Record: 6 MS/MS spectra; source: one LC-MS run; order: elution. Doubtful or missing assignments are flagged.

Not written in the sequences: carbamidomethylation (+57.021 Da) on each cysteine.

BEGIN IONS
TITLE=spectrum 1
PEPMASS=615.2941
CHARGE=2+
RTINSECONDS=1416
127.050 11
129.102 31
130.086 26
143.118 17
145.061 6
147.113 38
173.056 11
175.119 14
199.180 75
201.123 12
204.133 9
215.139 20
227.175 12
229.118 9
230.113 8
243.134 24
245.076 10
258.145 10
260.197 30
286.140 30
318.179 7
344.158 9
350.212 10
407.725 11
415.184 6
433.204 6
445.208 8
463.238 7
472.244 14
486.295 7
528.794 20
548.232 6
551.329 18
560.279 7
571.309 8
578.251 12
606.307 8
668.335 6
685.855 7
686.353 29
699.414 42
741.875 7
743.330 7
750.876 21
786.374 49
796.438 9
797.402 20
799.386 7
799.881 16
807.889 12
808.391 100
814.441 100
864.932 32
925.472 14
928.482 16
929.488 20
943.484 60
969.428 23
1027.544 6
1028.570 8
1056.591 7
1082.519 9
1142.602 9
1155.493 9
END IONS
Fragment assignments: -
Leading candidate: no confident match

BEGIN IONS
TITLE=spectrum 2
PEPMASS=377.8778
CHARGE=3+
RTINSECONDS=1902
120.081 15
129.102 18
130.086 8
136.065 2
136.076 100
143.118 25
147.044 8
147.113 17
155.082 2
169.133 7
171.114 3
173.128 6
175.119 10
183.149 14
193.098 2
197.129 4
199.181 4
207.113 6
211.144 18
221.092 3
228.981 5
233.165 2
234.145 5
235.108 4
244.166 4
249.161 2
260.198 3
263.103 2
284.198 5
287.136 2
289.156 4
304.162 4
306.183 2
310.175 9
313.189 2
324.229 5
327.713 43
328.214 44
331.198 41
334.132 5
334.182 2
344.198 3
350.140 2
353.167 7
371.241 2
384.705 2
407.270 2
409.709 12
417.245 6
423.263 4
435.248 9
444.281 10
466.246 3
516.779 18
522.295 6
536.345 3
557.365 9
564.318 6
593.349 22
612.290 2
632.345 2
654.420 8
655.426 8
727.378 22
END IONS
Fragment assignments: -
Leading candidate: no peptide assigned

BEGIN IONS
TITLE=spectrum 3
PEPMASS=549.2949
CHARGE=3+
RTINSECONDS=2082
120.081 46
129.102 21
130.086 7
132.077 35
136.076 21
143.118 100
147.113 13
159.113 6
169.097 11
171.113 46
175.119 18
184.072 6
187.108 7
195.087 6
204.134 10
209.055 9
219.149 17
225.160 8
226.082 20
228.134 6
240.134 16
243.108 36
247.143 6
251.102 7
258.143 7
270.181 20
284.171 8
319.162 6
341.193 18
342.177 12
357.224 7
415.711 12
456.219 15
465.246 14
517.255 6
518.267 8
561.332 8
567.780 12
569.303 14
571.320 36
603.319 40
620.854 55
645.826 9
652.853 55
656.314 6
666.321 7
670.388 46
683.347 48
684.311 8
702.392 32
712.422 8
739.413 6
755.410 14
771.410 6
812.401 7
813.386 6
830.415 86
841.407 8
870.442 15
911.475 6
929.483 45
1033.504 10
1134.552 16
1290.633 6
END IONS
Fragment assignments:
- y1, 175.119
- y8²⁺, 518.267
- y10²⁺, 603.319
- y11²⁺, 652.853
- y12²⁺, 702.392
- b2, 243.108
- b3, 342.177
- y3-CH4SO, 357.224
- y10-CH4SO²⁺, 571.320
- y11-CH4SO²⁺, 620.854
- y12-CH4SO²⁺, 670.388
- b2-NH3, 226.082
Leading candidate: NQVVGIITERDM(+15.99)VR
Confidence: 0.90
Precursor mass error: +0.7 ppm; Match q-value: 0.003

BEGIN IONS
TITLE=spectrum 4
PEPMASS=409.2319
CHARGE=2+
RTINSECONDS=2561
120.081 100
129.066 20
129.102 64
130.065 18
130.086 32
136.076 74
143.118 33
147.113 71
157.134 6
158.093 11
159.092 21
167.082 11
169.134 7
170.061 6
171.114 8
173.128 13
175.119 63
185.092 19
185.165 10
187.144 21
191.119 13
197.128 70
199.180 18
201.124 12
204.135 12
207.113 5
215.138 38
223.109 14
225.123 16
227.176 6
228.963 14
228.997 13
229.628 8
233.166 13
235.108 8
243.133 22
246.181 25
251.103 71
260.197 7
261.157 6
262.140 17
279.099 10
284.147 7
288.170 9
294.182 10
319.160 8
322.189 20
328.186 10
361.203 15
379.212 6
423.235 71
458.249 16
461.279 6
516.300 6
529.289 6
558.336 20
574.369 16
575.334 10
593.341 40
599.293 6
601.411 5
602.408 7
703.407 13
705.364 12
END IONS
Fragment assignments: -
Leading candidate: not identified

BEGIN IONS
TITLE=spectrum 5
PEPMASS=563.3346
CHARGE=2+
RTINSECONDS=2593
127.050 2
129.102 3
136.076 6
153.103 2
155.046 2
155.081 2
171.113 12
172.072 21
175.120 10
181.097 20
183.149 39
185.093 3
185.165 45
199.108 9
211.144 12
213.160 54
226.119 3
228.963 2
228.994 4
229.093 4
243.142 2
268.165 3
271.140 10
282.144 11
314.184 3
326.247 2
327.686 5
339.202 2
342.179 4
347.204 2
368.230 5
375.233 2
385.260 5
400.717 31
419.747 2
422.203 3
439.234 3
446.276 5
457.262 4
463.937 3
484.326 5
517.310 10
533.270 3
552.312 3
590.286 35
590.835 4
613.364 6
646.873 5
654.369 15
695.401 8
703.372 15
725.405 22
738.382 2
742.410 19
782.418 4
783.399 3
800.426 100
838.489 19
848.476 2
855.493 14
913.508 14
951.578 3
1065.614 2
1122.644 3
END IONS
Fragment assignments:
- y1, 175.120
- y3, 347.204
- y5, 533.270
- y6, 590.286
- y7, 703.372
- y8, 800.426
- y8²⁺, 400.717
- y9, 913.508
- y9²⁺, 457.262
- b2, 213.160
- b3, 326.247
- y8-H2O, 782.418
- y8-NH3, 783.399
- a2, 185.165
- int. IG, 171.113
- int. IP-CO, 183.149
- int. IP, 211.144
- int. PIG, 268.165
Leading candidate: VIIPIGGEATR
Confidence: 0.98
Precursor mass error: -0.6 ppm; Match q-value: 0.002

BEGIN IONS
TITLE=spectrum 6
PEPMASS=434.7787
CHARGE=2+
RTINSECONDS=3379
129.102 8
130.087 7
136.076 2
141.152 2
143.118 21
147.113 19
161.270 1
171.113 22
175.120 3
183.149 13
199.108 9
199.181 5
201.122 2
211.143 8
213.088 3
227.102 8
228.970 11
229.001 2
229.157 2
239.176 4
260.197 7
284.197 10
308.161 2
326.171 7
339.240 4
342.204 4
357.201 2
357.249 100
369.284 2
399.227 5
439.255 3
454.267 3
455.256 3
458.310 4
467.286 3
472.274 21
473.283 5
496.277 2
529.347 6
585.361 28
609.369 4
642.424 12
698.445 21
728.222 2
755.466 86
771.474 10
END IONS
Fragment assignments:
- y1, 147.113
- y2, 260.197
- y3, 357.249
- y4, 472.274
- y5, 585.361
- y6, 698.445
- y7, 755.466
- b2, 171.113
- b3, 284.197
- y1-H2O, 129.102
- y1-NH3, 130.087
- y3-H2O, 339.240
- y4-H2O, 454.267
- a2, 143.118
- int. PL-CO, 183.149
- int. PL, 211.143
- int. DP, 213.088
- int. LDP, 326.171
- int. LLD, 342.204
- int. GLLD, 399.227
- int. LLDP, 439.255
Leading candidate: LGLLDPLK
Confidence: 0.98
Precursor mass error: -0.1 ppm; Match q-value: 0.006

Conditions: Recorded for this sample: organism: Metallosphaera javensis and Candidatus Micrarchaeota ARM-1; material: whole cells; treatment: co-culture with symbiont ARM-1. Cleaved with trypsin. Data were collected with HCD fragmentation on Orbitrap Exploris 480.